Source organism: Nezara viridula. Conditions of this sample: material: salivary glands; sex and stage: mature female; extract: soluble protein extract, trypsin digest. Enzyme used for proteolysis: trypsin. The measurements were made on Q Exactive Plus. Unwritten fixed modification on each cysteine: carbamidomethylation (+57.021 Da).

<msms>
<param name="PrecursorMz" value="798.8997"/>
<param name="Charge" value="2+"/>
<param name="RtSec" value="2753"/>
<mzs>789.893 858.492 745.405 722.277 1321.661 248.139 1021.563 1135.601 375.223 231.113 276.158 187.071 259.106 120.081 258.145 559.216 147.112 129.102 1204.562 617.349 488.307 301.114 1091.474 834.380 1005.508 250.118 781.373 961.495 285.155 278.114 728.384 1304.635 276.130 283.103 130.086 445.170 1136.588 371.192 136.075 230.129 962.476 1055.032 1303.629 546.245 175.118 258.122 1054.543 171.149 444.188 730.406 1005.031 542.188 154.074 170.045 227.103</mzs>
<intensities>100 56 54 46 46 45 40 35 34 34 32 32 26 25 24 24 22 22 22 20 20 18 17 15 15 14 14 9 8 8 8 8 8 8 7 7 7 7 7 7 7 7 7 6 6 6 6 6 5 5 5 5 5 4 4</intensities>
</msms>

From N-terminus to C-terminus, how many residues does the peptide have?
13 residues long.

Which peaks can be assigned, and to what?
* 120.081 = imm. F
* 129.102 = y1-H2O
* 130.086 = y1-NH3
* 136.075 = imm. Y
* 147.112 = y1
* 187.071 = GE internal
* 248.139 = a2
* 250.118 = NY-CO internal
* 258.122 = b2-H2O
* 258.145 = y2-H2O
* 259.106 = b2-NH3
* 276.130 = b2
* 276.158 = y2
* 278.114 = NY internal
* 283.103 = GEN-H2O internal
* 301.114 = GEN internal
* 371.192 = IQE internal
* 375.223 = y3
* 444.188 = b4-H2O
* 445.170 = b4-NH3
* 488.307 = y4
* 559.216 = b5-NH3
* 617.349 = y5
* 722.277 = b6-NH3
* 728.384 = y6-NH3
* 745.405 = y6
* 789.893 = precursor-H2O++
* 834.380 = b7-H2O
* 858.492 = y7
* 1021.563 = y8
* 1091.474 = b9-H2O
* 1135.601 = y9
* 1204.562 = b10-H2O
* 1303.629 = b11-H2O
* 1304.635 = b11-NH3
* 1321.661 = b11

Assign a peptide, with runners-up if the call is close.
QFGENYIQELVEK [99%]

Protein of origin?
Pyridoxal phosphate homeostasis protein (NEZAVI_LOCUS6486, A0A9P0H6U6), residues 53 to 65.

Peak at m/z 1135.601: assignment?
You are looking at y9 at m/z 1135.601, which corresponds to the last 9 residues (NYIQELVEK), charge 1+.

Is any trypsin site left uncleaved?
Zero missed sites.